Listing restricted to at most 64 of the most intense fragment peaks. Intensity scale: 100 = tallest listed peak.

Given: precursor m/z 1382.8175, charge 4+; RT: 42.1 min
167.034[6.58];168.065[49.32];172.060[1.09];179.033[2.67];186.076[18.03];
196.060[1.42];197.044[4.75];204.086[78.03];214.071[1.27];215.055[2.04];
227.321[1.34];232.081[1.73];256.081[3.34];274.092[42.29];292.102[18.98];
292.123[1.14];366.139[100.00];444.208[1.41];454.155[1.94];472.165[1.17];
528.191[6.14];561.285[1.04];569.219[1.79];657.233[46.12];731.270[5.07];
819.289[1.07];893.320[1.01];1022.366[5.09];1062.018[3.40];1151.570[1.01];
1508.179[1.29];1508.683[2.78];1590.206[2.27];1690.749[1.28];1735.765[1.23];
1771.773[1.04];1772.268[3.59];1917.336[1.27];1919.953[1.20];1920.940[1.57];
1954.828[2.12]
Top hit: unknown
Precursor neutral mass: 5527.241 Da

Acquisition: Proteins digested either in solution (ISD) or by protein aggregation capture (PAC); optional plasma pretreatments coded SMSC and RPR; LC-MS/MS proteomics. Experimental condition: material: plasma. Protease: trypsin. Tandem mass spectra were obtained by HCD.